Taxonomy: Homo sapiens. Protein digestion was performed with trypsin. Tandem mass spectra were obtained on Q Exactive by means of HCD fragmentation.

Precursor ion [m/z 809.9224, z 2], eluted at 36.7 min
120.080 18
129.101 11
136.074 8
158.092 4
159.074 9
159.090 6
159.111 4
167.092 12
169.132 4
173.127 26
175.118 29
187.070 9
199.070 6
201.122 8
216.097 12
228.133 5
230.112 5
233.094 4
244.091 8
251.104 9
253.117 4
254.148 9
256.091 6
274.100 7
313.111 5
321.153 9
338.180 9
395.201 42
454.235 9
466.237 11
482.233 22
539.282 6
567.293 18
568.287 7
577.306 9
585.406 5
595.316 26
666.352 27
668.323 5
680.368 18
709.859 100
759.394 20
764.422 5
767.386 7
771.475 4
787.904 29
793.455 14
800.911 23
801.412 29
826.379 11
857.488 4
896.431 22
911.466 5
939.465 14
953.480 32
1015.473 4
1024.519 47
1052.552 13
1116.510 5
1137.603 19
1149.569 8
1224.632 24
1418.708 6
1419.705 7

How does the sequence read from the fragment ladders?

Since the precursor at m/z 809.9224 has charge 2+, its neutral mass is 1617.830 Da.

In the y series, reading runs from the C-terminus and begins at water plus a proton (19.018):
y1 175.118: +156.100 = R
y2 338.180: +163.062 = Y
y3 466.237: +128.057 = Q
y5 680.368: +214.131 = a mass that would fit L/I + T
y6 793.455: +113.087 = L/I
y7 953.480: +160.025 = C(+57.02)
y8 1024.519: +71.039 = A
y9 1137.603: +113.084 = L/I
y10 1224.632: +87.029 = S
y11 1418.708: +194.076 = H(+57.02)
The last y ion falls 200.13 short of MH+, which corresponds to a mass that would fit L/I + S, or T + V

The b ions, taken from the N-terminus, build up from a proton (1.007):
b2 201.122: +200.115 = a mass that would fit L/I + S, or T + V
b3 395.201: +194.079 = H(+57.02)
b4 482.233: +87.032 = S
b5 595.316: +113.083 = L/I
b6 666.352: +71.036 = A
b7 826.379: +160.027 = C(+57.02)
b8 939.465: +113.086 = L/I
b9 1052.552: +113.087 = L/I

Across the two ladders, b 1052.552 to the complement of y 466.237: 101.06 = T

Sequence with mass gaps: {200.115}H[Carbamidomethyl]SLAC[Carbamidomethyl]LLTQYR. L stands for leucine or isoleucine, which have the same mass.

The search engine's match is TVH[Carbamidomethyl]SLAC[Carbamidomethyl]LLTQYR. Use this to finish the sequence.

TV weighs 200.116, for the gap of 200.115.
Peptide mass: 1617.830 Da (calculated).

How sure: probable, 90%
Fragment assignments: {"136.07": "imm Y", "158.09": "y1-NH3", "173.13": "a2", "175.12": "y1", "201.12": "b2", "230.11": "int TQ", "321.15": "y2-NH3", "338.18": "y2", "395.20": "b3", "454.24": "a4", "466.24": "y3", "482.23": "b4", "577.31": "b10(2+)", "595.32": "b5", "666.35": "b6", "680.37": "y5", "709.86": "y11(2+)", "759.39": "y12(2+)", "793.46": "y6", "800.91": "prec-H2O(2+)", "801.41": "prec-H2O(2+)+i", "826.38": "b7", "911.47": "a8", "939.47": "b8", "953.48": "y7", "1024.52": "y8", "1052.55": "b9", "1137.60": "y9", "1224.63": "y10", "1418.71": "y11", "1419.71": "y11+i"}